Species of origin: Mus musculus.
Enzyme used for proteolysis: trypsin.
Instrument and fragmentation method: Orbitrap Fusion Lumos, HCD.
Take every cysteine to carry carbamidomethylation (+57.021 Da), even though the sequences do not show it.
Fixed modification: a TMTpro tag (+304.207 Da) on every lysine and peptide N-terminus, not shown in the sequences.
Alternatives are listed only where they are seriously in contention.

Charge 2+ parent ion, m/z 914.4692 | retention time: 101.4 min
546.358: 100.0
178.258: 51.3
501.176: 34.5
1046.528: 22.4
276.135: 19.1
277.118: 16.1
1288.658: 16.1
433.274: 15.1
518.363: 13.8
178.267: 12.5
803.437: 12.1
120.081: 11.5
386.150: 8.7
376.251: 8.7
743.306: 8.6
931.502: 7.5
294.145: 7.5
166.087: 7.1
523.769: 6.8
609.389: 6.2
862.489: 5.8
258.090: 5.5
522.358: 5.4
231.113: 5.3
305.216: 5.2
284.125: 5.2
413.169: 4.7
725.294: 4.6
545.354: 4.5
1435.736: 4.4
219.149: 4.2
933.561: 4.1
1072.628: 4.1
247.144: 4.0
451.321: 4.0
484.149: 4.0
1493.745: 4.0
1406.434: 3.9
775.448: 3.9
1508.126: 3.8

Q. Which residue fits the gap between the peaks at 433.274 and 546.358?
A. The distance between the peaks is 113.084, which fits the residue mass of leucine or isoleucine (L/I), 113.084.

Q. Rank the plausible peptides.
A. AGLPCQDLEFVQF (high)

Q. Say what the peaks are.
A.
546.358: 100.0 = b3
178.258: 51.3 = n/a
501.176: 34.5 = int. PCQD
1046.528: 22.4 = b7
276.135: 19.1 = y2-H2O
277.118: 16.1 = y2-NH3
1288.658: 16.1 = b9
433.274: 15.1 = b2
518.363: 13.8 = a3
178.267: 12.5 = n/a
803.437: 12.1 = b5
120.081: 11.5 = imm F
386.150: 8.7 = int. PCQ
376.251: 8.7 = b1
743.306: 8.6 = int. PCQDLE
931.502: 7.5 = b6
294.145: 7.5 = y2
166.087: 7.1 = y1
523.769: 6.8 = n/a
609.389: 6.2 = n/a
862.489: 5.8 = n/a
258.090: 5.5 = int. PC
522.358: 5.4 = n/a
231.113: 5.3 = n/a
305.216: 5.2 = tag ion
284.125: 5.2 = n/a
413.169: 4.7 = n/a
725.294: 4.6 = n/a
545.354: 4.5 = n/a
1435.736: 4.4 = b10
219.149: 4.2 = int. FV-CO
933.561: 4.1 = n/a
1072.628: 4.1 = n/a
247.144: 4.0 = int. FV
451.321: 4.0 = n/a
484.149: 4.0 = n/a
1493.745: 4.0 = n/a
1406.434: 3.9 = n/a
775.448: 3.9 = a5
1508.126: 3.8 = n/a

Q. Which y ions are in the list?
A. y1 and y2.